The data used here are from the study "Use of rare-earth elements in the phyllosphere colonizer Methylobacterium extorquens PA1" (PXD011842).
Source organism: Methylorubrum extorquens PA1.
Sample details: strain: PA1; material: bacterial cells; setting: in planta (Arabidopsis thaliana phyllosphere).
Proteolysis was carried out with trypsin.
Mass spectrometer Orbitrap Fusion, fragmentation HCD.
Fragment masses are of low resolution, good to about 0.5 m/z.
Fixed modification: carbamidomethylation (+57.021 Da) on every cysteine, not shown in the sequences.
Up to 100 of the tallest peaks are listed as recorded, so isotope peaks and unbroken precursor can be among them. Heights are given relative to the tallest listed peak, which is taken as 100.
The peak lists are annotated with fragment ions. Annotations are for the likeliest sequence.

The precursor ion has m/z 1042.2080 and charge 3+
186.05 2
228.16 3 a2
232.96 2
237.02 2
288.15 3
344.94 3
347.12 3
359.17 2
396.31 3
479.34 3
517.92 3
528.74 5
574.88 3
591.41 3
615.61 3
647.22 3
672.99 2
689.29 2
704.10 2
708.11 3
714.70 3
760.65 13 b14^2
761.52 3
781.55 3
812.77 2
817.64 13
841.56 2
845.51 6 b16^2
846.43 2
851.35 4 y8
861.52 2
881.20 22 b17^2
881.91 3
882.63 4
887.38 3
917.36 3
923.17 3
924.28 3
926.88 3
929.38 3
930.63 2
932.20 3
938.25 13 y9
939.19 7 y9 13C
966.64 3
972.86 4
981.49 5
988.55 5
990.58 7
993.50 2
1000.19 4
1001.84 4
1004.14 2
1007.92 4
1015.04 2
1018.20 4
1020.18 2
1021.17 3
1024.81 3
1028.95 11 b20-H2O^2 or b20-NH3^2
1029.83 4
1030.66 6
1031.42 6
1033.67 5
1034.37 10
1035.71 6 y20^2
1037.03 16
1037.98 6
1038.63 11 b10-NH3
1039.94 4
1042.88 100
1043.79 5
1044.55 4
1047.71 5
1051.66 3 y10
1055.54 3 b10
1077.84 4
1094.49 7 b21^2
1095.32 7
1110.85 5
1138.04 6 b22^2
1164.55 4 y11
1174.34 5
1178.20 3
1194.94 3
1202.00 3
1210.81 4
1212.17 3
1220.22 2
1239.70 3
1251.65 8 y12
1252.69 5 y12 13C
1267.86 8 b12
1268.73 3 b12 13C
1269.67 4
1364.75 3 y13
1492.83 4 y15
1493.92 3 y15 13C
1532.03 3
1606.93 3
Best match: VRAETIAAENVLHDLGAISILSSDSQAMGR
Probability correct: 0.90
Close rivals: none found
Calculated mass: 3123.5983 Da | Matched intensity: 28% | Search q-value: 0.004 | Organism: Methylorubrum extorquens | Order not shown by the fragments: V1-N10, V11-L12, H13-D14, S23-R30